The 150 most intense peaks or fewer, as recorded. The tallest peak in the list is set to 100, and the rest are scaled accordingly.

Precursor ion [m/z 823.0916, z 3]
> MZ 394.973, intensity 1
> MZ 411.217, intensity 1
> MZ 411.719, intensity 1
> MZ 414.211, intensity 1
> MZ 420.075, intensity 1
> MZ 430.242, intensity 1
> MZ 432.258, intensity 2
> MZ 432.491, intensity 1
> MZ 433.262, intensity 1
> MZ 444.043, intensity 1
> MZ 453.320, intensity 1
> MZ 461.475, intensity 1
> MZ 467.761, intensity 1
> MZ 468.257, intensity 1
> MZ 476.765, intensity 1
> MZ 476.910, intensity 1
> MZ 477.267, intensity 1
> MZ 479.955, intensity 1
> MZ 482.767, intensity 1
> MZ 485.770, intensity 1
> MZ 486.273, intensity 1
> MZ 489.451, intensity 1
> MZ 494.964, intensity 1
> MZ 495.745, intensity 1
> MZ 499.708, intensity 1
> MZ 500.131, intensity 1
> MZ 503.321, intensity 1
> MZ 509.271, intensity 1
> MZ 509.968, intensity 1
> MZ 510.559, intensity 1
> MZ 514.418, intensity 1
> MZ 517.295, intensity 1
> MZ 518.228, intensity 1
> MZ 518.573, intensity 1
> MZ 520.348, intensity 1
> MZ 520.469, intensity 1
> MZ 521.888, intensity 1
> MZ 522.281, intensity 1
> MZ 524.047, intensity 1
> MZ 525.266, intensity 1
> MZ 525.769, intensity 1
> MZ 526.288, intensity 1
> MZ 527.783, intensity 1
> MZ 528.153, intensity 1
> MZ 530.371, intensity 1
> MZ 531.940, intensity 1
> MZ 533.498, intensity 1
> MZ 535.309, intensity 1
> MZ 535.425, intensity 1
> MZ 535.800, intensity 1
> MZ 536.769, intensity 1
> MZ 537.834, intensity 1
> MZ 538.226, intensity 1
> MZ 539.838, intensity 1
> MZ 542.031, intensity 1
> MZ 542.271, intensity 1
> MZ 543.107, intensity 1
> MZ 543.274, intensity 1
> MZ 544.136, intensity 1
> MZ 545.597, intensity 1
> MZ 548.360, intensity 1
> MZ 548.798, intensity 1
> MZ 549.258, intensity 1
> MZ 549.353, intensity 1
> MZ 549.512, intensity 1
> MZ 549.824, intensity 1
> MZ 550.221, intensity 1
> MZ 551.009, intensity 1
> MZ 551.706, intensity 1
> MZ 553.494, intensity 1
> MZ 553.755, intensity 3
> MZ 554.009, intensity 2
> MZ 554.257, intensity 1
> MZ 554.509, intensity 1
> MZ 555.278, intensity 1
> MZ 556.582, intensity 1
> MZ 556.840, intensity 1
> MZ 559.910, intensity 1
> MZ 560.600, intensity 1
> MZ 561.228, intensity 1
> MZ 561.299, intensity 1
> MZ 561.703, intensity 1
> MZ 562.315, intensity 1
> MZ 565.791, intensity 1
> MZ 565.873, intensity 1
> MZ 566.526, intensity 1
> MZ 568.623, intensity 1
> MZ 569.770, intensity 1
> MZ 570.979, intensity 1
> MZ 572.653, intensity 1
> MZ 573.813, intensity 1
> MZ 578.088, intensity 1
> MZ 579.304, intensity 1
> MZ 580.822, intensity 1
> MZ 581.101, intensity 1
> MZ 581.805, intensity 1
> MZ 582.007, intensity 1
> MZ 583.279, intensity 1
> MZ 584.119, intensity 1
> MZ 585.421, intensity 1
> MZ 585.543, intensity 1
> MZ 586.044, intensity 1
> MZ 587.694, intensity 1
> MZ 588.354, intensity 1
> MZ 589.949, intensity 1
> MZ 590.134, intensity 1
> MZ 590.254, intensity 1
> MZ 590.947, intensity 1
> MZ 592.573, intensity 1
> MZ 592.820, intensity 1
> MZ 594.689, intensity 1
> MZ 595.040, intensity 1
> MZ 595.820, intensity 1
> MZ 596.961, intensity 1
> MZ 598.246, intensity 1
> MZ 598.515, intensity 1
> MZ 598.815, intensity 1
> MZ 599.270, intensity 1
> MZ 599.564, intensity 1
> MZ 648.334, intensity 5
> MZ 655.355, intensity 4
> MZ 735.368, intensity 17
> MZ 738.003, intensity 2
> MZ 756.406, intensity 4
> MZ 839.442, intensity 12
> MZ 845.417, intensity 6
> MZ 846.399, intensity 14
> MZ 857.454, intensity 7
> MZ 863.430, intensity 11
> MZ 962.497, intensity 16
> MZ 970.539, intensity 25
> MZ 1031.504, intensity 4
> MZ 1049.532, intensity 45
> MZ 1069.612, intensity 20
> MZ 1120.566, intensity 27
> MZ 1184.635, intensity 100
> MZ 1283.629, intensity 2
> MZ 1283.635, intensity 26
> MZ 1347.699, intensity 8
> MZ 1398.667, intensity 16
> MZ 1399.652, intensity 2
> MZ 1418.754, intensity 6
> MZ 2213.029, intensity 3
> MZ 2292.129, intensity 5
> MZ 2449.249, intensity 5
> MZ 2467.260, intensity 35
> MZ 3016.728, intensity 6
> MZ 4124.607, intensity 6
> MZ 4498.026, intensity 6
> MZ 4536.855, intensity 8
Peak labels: 432.258 y3, 561.299 y4, 648.334 y5, 735.368 y6, 863.430 y7, 962.497 y8, 1049.532 y9, 525.266 y9++, 1120.566 y10, 1283.629 y11, 1398.667 y12, 414.211 b3, 542.271 b4, 655.355 b5, 756.406 b6, 857.454 b7, 970.539 b8, 485.770 b8++, 1069.612 b9, 535.309 b9++, 1184.635 b10, 592.820 b10++, 1347.699 b11, 1418.754 b12, 845.417 y7-H2O, 846.399 y7-NH3, 839.442 b7-H2O, 476.765 b8-H2O++, 2467.260 prec, 433.262 y3 iso1, 477.267 b8-H2O++ iso1, 486.273 b8++ iso1, 525.769 y9++ iso1
Ranked matches:
1. RQEQLTTIVDYASVQSSEKER: confident, 99%
Matched intensity: 78%
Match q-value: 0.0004
Taxon: Clostridioides difficile
Neutral mass: 2466.253 Da
Residues the ladder does not order: R1-E3, K19-R21

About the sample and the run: Derived from Clostridioides difficile 630. The study compares the proteomes of Peptoclostridium difficile vegetative cells and spores. 15N-labelled vegetative cells are mixed with unlabelled spores for relative quantification of proteins shared or specific to each cell form. Digestion was done with trypsin.